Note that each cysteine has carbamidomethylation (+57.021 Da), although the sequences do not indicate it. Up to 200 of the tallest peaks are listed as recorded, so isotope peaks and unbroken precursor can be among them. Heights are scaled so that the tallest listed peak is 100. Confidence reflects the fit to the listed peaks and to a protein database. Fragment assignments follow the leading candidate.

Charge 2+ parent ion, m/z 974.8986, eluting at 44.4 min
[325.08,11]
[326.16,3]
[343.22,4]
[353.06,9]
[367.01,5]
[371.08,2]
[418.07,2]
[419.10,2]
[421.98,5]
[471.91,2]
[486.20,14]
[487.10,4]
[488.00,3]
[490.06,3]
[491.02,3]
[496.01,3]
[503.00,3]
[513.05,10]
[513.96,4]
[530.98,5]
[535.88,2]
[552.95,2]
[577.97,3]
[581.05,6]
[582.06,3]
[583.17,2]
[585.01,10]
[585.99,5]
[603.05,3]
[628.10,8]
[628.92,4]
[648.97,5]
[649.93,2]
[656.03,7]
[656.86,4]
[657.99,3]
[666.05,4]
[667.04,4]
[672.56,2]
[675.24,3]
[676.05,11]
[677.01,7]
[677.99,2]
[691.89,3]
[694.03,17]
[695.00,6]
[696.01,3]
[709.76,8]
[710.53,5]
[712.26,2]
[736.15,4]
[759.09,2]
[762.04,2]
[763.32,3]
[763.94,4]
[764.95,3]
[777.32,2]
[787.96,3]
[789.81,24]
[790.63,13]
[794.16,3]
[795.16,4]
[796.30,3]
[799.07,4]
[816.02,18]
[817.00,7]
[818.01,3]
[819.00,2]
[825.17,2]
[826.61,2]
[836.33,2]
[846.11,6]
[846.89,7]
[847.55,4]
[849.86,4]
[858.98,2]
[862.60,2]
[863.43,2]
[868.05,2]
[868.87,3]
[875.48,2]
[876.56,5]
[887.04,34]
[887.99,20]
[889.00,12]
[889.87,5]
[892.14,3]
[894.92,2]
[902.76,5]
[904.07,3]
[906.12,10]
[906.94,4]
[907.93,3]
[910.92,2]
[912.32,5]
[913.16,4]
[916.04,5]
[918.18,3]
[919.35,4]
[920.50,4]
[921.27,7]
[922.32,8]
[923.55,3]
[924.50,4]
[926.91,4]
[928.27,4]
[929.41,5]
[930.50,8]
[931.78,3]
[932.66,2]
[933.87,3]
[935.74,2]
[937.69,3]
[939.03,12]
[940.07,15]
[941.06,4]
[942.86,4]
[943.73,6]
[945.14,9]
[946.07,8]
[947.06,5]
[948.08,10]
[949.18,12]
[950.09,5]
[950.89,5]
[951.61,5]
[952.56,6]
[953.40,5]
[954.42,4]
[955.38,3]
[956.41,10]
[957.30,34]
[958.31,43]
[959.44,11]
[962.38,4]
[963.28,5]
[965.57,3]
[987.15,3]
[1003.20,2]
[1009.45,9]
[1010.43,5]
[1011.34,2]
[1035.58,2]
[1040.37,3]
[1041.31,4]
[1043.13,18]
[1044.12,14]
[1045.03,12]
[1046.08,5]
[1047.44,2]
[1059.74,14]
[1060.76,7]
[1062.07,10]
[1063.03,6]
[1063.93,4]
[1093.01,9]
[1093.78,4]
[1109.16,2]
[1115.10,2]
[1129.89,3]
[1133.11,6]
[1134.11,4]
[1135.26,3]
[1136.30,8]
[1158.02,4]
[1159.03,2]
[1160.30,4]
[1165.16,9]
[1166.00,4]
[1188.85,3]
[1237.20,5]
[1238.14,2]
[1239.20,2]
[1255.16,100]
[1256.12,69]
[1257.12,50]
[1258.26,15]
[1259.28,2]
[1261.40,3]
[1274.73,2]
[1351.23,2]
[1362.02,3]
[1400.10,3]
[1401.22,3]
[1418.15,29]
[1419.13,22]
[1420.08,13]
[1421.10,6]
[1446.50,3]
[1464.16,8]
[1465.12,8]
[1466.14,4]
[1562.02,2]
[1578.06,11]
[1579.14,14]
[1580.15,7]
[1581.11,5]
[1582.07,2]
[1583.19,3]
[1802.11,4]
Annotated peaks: {"353.06": "b4-H2O", "367.01": "y3", "496.01": "y4", "503.00": "a5", "513.05": "b5-H2O or y9-H2O++", "530.98": "b5", "656.03": "y5", "656.86": "y5 13C", "666.05": "a6", "676.05": "b6-H2O", "694.03": "b6", "695.00": "b6 13C", "789.81": "y13++", "799.07": "y6-NH3", "816.02": "y6", "817.00": "y6 13C", "887.04": "y7", "887.99": "y7 13C", "906.12": "b8", "906.94": "b8 13C", "945.14": "b9-H2O", "1043.13": "y9", "1044.12": "y9 13C", "1062.07": "b10", "1063.03": "b10 13C", "1237.20": "y11-H2O", "1255.16": "y11", "1256.12": "y11 13C"}
Candidate sequences: {"EGAICYPDGVACCEGYK": "99%"}
PTMs: only the fixed ones
Precursor error: +1.3 ppm
Explained intensity: 31%
Backbone bonds with an ion: 9 of 16

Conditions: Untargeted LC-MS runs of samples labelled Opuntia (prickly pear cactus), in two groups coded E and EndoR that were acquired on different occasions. Digested with trypsin. Fragmentation = CID. Fragments were measured at unit resolution, so match them within 0.5 m/z.